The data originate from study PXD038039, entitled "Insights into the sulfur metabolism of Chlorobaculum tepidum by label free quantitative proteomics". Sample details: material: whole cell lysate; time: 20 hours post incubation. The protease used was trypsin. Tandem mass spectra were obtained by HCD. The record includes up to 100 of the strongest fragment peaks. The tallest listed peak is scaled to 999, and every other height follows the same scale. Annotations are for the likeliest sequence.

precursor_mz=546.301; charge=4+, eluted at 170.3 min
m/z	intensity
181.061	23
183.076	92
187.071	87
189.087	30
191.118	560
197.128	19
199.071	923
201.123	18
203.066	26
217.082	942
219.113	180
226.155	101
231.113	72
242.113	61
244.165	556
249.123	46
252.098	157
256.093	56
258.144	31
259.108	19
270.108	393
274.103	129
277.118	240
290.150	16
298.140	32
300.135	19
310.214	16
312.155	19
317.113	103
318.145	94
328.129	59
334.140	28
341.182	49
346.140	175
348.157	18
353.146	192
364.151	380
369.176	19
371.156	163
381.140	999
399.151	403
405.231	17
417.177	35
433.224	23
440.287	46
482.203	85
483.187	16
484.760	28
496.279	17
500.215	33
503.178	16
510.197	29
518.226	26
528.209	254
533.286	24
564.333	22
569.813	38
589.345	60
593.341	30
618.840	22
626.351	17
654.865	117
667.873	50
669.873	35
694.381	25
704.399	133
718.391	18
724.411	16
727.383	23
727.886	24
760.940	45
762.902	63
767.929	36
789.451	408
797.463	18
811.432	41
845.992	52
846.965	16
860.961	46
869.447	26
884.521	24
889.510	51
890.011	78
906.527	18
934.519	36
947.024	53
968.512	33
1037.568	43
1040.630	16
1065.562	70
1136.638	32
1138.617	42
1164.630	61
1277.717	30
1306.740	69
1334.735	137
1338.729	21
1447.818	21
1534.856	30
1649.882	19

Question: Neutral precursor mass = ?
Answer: Applying (m/z − 1.00728) × 4 yields 2181.175 Da.

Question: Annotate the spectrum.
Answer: 191.118 [a(2)]; 219.113 [b(2)]; 226.155 [y(2)-H2O]; 244.165 [y(2)]; 256.093 [ADS-H2O internal]; 258.144 [SLG internal]; 274.103 [ADS internal]; 290.150 [b(3)]; 334.140 [FAD internal]; 440.287 [y(4)]; 564.333 [y(15)+++]; 589.345 [y(10)++]; 593.341 [y(16)+++]; 654.865 [y(11)++]; 704.399 [y(12)++]; 760.940 [y(13)++]; 789.451 [y(14)++]; 845.992 [y(15)++]; 884.521 [y(8)]; 889.510 [y(16)++]; 890.011 [y(16)++ isotope]; 947.024 [y(17)++]; 1040.630 [y(9)]

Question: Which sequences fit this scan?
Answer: AFADSLGLVMHRPSLFPVPK
Estimated probability: 99%
Next best: none in contention